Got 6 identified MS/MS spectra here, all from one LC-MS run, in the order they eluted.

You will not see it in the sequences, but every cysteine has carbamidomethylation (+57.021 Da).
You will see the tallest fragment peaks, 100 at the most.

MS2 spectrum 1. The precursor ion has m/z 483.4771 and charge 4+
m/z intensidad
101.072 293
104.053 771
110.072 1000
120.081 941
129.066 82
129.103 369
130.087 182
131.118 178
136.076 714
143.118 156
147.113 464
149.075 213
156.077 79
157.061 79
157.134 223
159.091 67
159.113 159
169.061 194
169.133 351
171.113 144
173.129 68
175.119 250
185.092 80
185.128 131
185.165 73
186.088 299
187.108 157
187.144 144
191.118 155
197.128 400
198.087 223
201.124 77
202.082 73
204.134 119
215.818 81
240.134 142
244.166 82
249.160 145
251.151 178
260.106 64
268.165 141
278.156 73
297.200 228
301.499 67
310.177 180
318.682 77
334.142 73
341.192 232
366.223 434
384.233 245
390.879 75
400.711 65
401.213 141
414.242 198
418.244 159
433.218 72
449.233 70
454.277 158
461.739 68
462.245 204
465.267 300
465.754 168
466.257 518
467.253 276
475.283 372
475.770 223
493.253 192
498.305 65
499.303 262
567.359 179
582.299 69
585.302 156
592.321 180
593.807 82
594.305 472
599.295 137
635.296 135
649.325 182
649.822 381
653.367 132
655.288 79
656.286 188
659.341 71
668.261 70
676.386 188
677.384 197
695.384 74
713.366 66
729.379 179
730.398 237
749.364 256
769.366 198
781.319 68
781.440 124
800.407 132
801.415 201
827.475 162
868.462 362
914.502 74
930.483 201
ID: SNCQHDFQSPYLLHGK
Posterior probability: 0.98
Molecular formula: C84H123N25O26S
Peaks accounted for:
Q immonium: 101.072
H immonium: 110.072
F immonium: 120.081
y1-18: 129.103
y1-17: 130.087
Y immonium: 136.076
y1: 147.113
y2-17: 187.108
b2: 202.082
y2: 204.134
y3: 341.192
y7^2: 414.242
y4: 454.277
y5: 567.359
y7: 827.475
y8: 914.502

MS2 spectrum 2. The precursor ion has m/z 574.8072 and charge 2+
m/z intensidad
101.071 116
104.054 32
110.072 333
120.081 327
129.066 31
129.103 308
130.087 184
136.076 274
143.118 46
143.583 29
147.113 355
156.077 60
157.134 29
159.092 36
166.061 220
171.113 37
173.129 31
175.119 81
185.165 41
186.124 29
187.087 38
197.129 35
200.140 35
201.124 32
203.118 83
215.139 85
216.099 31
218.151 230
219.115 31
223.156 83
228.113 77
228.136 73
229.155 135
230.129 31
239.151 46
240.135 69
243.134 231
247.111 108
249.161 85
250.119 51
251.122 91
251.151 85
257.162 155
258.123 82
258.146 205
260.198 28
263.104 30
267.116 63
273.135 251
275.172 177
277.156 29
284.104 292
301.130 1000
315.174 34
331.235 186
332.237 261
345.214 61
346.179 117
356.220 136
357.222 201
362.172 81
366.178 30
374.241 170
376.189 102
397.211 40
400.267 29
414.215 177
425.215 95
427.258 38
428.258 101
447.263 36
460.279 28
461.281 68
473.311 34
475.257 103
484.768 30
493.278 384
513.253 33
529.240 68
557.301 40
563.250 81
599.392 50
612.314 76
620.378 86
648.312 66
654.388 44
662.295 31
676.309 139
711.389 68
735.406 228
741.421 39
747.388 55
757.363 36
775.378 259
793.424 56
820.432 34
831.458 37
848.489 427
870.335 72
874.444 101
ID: YHIDFVVQK
Posterior probability: 0.99
Molecular formula: C55H81N13O14
Peaks accounted for:
Q immonium: 101.071
H immonium: 110.072
F immonium: 120.081
y1-18: 129.103
y1-17: 130.087
Y immonium: 136.076
y1: 147.113
internal-VQ-28: 200.140
internal-HI-28: 223.156
internal-VQ: 228.136
internal-HI: 251.151
y2-18: 257.162
y2-17: 258.146
internal-DF: 263.104
a2: 273.135
y2: 275.172
b2: 301.130
internal-DFV: 362.172
internal-HID: 366.178
y3: 374.241
internal-IDF: 376.189
b3: 414.215
y4: 473.311
internal-IDFV: 475.257
y8-17^2: 484.768
y8^2: 493.278
b4: 529.240
y5: 620.378
a5: 648.312
b5: 676.309
y6: 735.406
a6: 747.388
b6-18: 757.363
b6: 775.378
y7-17: 831.458
y7: 848.489
b7: 874.444

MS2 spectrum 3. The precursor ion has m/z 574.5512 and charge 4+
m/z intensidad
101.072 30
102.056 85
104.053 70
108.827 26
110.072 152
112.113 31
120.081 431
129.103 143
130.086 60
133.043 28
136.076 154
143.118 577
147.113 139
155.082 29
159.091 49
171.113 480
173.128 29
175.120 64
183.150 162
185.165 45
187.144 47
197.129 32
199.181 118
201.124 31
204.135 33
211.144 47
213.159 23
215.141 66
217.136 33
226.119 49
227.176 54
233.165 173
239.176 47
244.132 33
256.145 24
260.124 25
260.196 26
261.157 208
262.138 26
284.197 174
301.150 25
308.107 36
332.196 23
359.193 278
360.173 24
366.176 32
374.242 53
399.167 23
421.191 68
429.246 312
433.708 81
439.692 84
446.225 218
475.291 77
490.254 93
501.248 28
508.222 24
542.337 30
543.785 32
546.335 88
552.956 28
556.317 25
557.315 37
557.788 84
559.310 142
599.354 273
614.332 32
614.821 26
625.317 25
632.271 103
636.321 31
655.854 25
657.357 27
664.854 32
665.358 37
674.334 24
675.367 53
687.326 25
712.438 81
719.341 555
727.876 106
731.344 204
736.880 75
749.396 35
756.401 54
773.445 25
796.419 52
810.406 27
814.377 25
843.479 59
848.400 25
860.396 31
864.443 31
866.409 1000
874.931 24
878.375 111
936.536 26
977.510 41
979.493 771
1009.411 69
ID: LLAEHADNLHLTSGFEATINK with an M+1 precursor
Posterior probability: 0.99
Molecular formula: C101H160N28O33
Peaks accounted for:
E immonium: 102.056
H immonium: 110.072
F immonium: 120.081
y1-18: 129.103
y1-17: 130.086
y1: 147.113
a2: 199.181
b2: 227.176
y2-17: 244.132
y2: 261.157
internal-LTSG: 359.193
y3: 374.242
y4: 475.291
y5: 546.335
b10^2: 557.788
b11^2: 614.332
b12-18^2: 655.854
y6-18: 657.357
b12^2: 664.854
b12^2 isotope: 665.358
y6: 675.367
b14-18^2: 727.876
b14^2: 736.880
b15^2: 810.406
b16-17^2: 866.409
b16^2: 874.931
b9: 977.510

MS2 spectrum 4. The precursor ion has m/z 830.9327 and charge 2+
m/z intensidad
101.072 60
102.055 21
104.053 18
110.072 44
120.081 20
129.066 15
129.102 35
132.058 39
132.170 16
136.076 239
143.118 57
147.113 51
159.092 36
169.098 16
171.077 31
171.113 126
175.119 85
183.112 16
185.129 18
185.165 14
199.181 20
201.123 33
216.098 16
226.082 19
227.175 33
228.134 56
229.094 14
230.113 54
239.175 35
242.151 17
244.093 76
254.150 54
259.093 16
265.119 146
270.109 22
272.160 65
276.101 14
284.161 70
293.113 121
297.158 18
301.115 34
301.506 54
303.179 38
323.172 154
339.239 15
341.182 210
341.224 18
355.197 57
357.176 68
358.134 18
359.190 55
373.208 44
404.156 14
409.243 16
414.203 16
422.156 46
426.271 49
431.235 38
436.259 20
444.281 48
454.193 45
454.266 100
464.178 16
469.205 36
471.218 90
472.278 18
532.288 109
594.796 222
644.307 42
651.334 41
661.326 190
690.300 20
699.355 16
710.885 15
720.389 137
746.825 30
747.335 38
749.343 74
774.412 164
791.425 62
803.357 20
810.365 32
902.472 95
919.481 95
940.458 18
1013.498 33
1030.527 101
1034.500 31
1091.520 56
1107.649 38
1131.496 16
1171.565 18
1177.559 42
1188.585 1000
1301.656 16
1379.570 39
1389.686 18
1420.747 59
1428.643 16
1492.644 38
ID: AVTSLPGDQAPVFMAR with an M+1 precursor
Posterior probability: 0.99
Molecular formula: C73H118N20O22S
Peaks accounted for:
Q immonium: 101.072
M immonium: 104.053
F immonium: 120.081
a2: 143.118
internal-AP: 169.098
b2: 171.113
y1: 175.119
internal-VT-18: 183.112
internal-VT: 201.123
internal-DQ-28: 216.098
internal-DQ: 244.093
b3-18: 254.150
internal-PGD: 270.109
b3: 272.160
internal-QAP: 297.158
internal-GDQ: 301.115
b4-18: 341.182
internal-SLPG: 355.197
b4: 359.190
a5: 444.281
b5-18: 454.266
internal-PGDQA: 469.205
b5: 472.278
y11^2: 594.796
y12^2: 651.334
y6: 720.389
y7-17: 774.412
y7: 791.425
y8-17: 902.472
y8: 919.481
b10: 940.458
y9: 1034.500
y10: 1091.520
y11-17: 1171.565
y11: 1188.585
y12: 1301.656

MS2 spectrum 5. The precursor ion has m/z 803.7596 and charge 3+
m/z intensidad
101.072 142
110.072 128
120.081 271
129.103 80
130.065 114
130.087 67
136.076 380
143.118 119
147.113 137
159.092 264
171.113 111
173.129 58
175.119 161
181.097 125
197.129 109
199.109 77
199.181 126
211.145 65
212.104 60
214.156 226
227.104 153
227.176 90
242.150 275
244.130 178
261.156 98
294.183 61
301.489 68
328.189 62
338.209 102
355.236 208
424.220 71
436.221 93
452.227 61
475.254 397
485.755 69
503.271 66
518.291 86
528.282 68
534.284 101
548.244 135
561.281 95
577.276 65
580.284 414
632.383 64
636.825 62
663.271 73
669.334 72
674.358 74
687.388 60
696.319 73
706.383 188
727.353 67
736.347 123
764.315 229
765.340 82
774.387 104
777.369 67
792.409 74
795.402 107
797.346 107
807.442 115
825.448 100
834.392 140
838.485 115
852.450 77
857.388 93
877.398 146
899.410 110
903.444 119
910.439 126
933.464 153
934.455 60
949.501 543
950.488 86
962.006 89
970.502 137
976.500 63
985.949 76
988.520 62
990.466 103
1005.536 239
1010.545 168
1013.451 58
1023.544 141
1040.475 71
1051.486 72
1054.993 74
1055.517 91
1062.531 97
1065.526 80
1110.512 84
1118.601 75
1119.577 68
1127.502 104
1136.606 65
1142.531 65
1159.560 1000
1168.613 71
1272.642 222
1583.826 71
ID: QLLLQNDPTLLPEVCLHYNK with an M+1 precursor
Posterior probability: 0.99
Molecular formula: C108H174N28O32S
Peaks accounted for:
a1: 101.072
H immonium: 110.072
y1-18: 129.103
y1-17: 130.087
Y immonium: 136.076
y1: 147.113
a2: 214.156
b2: 242.150
y2-17: 244.130
y2: 261.156
b3-17: 338.209
b3: 355.236
y3: 424.220
y4: 561.281
y9^2: 580.284
y10^2: 636.825
y5: 674.358
internal-PEVCLH: 736.347
b7-18: 807.442
b7: 825.448
y6: 834.392
y7: 933.464
b9-18: 1005.536
b9: 1023.544
y9-17: 1142.531
y9: 1159.560
y10: 1272.642
y13: 1583.826

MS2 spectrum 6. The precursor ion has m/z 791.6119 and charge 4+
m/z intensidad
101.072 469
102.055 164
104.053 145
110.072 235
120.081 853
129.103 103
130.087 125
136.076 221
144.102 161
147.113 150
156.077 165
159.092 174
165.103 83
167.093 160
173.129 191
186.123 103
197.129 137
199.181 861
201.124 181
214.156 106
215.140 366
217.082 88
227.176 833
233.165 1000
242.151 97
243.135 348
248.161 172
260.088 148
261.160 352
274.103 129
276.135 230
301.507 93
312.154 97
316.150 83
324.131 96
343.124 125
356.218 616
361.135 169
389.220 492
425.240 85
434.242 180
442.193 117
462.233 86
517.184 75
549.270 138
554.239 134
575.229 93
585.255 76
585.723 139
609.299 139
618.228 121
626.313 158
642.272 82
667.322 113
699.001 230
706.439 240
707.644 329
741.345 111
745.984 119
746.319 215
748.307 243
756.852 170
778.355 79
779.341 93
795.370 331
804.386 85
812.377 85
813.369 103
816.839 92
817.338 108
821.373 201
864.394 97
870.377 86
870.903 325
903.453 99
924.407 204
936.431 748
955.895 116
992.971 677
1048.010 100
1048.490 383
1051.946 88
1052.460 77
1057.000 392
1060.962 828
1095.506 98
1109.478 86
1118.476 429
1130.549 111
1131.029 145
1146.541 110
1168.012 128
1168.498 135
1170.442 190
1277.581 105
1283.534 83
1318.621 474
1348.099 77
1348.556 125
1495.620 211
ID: ILELSGDTVDPLFMHPDLPCGTHTGSCGH
Posterior probability: 0.90
Molecular formula: C135H207N37O45S3
Peaks accounted for:
E immonium: 102.055
M immonium: 104.053
H immonium: 110.072
F immonium: 120.081
y1: 156.077
a2: 199.181
b2: 227.176
internal-SGD: 260.088
internal-GDT: 274.103
internal-VDP: 312.154
internal-DTV: 316.150
b3: 356.218
internal-SGDT: 361.135
internal-VDPL: 425.240
y5: 517.184
y11^2: 585.723
y6: 618.228
internal-PLFMH: 626.313
y12^2: 642.272
y19^3: 707.644
y20^3: 745.984
y20^3 isotope: 746.319
y14^2: 748.307
y15^2: 816.839
y15^2 isotope: 817.338
y17^2: 955.895
y19-18^2: 1051.946
y19^2: 1060.962
y20-18^2: 1109.478
y20^2: 1118.476
y21^2: 1168.012
y11: 1170.442
y12: 1283.534
y14: 1495.620

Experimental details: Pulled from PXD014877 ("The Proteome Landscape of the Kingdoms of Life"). A survey of the proteomes of about 100 taxonomically diverse organisms from all kingdoms of life (bacteria, archaea, protists, fungi, plants, animals), measured with one standardized workflow using a microstructured chromatography column. Eukaryotic digests were split into 8 high-pH reversed-phase fractions, while prokaryotes were measured as single runs. The data are used to compare proteome composition across species and to train peptide property prediction. Automated in-StageTip (PreOmics iST) lysis, reduction and alkylation at 95 °C, trypsin/LysC digestion; eukaryotic peptides fractionated into 8 high-pH reversed-phase fractions; nanoLC on uPAC micropillar columns, label-free DDA on Q Exactive HF-X. Recorded for this sample: organism: Gallus gallus; fraction: high-pH fraction 7. The proteins had been digested by trypsin. Fragmentation was done with HCD.